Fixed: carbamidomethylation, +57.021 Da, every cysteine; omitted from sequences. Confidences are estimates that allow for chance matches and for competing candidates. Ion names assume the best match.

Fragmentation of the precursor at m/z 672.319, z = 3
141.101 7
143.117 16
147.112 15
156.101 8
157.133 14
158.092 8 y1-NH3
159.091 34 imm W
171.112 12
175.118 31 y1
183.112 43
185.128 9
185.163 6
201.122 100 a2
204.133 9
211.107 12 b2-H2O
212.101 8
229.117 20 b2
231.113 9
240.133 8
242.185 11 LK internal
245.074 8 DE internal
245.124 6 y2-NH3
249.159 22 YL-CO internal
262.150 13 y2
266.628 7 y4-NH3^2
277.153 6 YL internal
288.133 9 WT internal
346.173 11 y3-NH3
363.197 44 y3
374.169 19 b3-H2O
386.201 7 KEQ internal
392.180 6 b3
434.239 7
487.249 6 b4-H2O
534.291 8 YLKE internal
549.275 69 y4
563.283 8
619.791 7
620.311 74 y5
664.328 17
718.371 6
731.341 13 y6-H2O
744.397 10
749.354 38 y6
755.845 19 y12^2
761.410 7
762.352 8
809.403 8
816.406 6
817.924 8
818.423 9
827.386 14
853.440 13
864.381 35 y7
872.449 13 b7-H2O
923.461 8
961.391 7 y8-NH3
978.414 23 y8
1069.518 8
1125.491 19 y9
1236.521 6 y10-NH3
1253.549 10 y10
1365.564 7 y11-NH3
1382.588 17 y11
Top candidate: EVYLKEQFNDEAWTSR, 99%
Molecular formula: C90H131N23O30
Monoisotopic mass: 2013.9432 Da
Bonds covered: 14 of 15
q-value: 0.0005
Peptide ends: one end was not made by the enzyme
Order not shown by the fragments: E1-V2

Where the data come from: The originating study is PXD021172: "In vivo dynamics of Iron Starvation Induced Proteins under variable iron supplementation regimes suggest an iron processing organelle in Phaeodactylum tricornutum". The sample was prepared from Phaeodactylum tricornutum. Conditions of this sample: material: cells. The enzyme used for digestion was trypsin. Acquired on Q Exactive Plus.